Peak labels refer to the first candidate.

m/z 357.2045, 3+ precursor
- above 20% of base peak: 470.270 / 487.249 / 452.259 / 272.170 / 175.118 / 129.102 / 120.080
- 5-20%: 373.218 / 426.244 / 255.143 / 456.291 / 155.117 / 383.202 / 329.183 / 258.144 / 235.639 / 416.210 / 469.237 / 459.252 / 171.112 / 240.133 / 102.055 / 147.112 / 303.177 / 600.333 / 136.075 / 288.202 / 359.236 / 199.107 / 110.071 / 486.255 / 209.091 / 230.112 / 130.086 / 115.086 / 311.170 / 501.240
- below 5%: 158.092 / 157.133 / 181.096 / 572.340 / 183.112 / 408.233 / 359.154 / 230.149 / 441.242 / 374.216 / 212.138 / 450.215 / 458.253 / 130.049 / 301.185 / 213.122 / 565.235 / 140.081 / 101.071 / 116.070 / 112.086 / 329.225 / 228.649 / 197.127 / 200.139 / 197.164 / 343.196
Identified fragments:
175.118 y1 +R
272.170 y2 +P
373.218 y3 +T
470.270 y4 +P
235.639 y4²⁺
258.144 b2 +KE
416.210 b4 +SA
487.249 b5 +A
600.333 b6 +L
158.092 y1-NH3
255.143 y2-NH3
452.259 y4-H2O
240.133 b2-H2O
469.237 b5-H2O
230.149 a2
459.252 a5
572.340 a6
171.112 internal-PT-CO
181.096 internal-PT-H2O
199.107 internal-PT
230.112 internal-SAA
343.196 internal-SAAL
359.154 internal-ESAA
102.055 immonium E
112.086 immonium R-NH3
Rank 1: KESAALPTPR
Estimated probability: 0.98
Mods: none
Backbone bonds with an ion: 7 of 9
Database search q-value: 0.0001
Source protein: ATP-dependent Clp protease ATP-binding subunit ClpX (clpX, Q9KQS7)
Protein positions: 60-69
Observed mass: 1068.592 Da
Order not fixed by the main ion series: K1-E2, S3-A4

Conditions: The sample was prepared from Vibrio cholerae O1 biovar El Tor str. N16961. Sample conditions: material: cell lysate immunoprecipitate; genotype: wild type with SPA-tagged vcdP over-expression plasmid; treatment: anti-FLAG pull-down; medium: LB; time: mid-log phase. Cleavage enzyme: trypsin. Measured on Q Exactive Plus (HCD).